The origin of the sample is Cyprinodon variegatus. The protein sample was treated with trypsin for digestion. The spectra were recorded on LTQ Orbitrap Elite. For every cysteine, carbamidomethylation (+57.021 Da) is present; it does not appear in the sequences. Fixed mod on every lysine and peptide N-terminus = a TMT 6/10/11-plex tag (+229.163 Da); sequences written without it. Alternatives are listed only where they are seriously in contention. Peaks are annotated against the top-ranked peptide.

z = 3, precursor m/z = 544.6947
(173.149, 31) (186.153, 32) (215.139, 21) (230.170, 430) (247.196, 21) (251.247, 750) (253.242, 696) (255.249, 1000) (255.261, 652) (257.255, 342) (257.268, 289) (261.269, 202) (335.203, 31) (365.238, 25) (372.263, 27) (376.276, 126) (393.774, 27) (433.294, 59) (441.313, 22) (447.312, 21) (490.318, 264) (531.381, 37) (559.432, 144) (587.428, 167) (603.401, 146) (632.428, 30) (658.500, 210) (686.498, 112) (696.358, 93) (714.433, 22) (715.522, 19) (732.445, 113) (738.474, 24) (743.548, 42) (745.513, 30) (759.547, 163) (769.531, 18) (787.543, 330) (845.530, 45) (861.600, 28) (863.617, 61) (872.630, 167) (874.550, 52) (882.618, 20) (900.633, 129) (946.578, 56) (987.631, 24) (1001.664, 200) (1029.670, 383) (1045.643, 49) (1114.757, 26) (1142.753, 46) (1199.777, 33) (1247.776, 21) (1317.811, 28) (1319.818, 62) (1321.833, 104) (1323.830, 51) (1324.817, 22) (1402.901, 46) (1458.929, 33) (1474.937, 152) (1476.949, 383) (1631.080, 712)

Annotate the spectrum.
mz,ion
376.276,y1 +K
433.294,y2 +G
490.318,y3 +G
603.401,y4 +L
732.445,y5 +E
845.530,y6 +L
946.578,y7 +T
1045.643,y8 +V
587.428,b1 +K
686.498,b2 +V
787.543,b3 +T
900.633,b4 +L
1029.670,b5 +E
1142.753,b6 +L
1199.777,b7 +G
714.433,y5-H2O
769.531,b3-H2O
882.618,b4-H2O
559.432,a1
658.500,a2
759.547,a3
872.630,a4
1114.757,a6
230.170,whole tag

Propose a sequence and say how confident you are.
1) KVTLELGGK	99%